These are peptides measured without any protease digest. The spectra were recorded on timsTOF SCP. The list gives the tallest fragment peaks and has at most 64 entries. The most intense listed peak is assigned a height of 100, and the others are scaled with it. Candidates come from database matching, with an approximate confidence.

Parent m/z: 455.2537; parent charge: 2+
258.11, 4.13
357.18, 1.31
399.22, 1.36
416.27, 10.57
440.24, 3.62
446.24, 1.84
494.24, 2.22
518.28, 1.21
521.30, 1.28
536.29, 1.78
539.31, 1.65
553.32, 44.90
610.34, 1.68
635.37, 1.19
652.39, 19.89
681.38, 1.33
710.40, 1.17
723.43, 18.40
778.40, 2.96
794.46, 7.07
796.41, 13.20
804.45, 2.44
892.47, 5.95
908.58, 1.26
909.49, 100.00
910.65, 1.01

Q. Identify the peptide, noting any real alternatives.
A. DAAVHQRI (prob. 99%)

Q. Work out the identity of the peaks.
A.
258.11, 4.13 [b3]
357.18, 1.31 [b4]
399.22, 1.36 [?]
416.27, 10.57 [y3]
440.24, 3.62 [?]
446.24, 1.84 [precursor-H2O(2+)]
494.24, 2.22 [b5]
518.28, 1.21 [?]
521.30, 1.28 [internal VHQR]
536.29, 1.78 [y4-NH3]
539.31, 1.65 [?]
553.32, 44.90 [y4]
610.34, 1.68 [?]
635.37, 1.19 [y5-NH3]
652.39, 19.89 [y5]
681.38, 1.33 [?]
710.40, 1.17 [?]
723.43, 18.40 [y6]
778.40, 2.96 [b7]
794.46, 7.07 [y7]
796.41, 13.20 [?]
804.45, 2.44 [?]
892.47, 5.95 [?]
908.58, 1.26 [?]
909.49, 100.00 [precursor]
910.65, 1.01 [?]

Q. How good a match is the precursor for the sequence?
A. Computed m/z 455.2487, giving +11.0 ppm error.

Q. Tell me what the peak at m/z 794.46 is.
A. The m/z 794.46 peak is y7, meaning the last 7 residues (AAVHQRI), charge 1+.